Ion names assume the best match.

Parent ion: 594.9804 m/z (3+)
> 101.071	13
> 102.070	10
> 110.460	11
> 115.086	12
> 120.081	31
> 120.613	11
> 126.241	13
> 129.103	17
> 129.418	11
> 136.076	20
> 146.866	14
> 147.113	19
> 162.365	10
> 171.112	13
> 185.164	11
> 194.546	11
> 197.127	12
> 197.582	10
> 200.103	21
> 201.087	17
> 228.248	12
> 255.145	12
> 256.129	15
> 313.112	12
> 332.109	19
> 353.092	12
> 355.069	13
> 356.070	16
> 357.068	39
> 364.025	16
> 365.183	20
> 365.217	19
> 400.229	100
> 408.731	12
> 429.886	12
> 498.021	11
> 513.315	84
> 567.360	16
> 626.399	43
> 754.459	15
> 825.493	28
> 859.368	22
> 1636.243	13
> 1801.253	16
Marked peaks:
| m/z | ion |
|---|---|
| 400.23 | y(4) |
| 513.32 | y(5) |
| 626.40 | y(6) |
| 825.49 | y(8) |
| 859.37 | b(8) |
| 754.46 | y(7) |
| 101.07 | imm(Q) |
| 255.15 | y(2)-NH3 |
| 197.13 | b(2)-H2O |
Putative peptide: LTDEEAEAVAQILGAPR (prob. 90%)
Mods: none
Monoisotopic mass: 1781.9159 Da
Precursor error: +1.9 ppm
Matched intensity: 38%
Cleavages seen: 6 of 16
Source protein: Conserved protein (Rv3237c, O05882)

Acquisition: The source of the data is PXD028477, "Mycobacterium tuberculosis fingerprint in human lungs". Species listed for the study: Homo sapiens and Mycobacterium tuberculosis H37Rv. Recorded for this sample: material: exhaled breath condensate; extract: total protein, trypsin digest. The digesting enzyme was trypsin. The peptides were measured on Q Exactive HF-X.